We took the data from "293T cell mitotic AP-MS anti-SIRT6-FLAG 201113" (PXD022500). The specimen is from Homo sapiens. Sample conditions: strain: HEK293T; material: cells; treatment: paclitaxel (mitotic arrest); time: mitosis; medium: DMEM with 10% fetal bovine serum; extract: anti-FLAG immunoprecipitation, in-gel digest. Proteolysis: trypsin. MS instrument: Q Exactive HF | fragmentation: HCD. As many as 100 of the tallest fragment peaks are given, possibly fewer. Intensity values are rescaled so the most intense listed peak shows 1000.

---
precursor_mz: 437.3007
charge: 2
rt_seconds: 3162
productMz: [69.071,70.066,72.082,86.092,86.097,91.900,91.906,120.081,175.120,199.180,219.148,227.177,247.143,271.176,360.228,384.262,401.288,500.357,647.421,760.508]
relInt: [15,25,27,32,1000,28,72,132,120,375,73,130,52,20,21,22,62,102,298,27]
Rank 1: ILFVLLR
Chance of being right: 98%
Formula: C44H76N10O8
Matched intensity: 93%
Backbone bonds with an ion: 5 of 6
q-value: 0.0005
Order taken from the database: none
What each peak is: 86.097 L/I immonium | 199.180 a2 | 647.421 y5 | 120.081 F immonium | 227.177 b2 | 175.120 y1 | 500.357 y4 | 219.148 FV-CO internal | 401.288 y3 | 247.143 FV internal | 72.082 V immonium | 760.508 y6 | 384.262 y3-NH3 | 360.228 LFV internal | 271.176 y2-NH3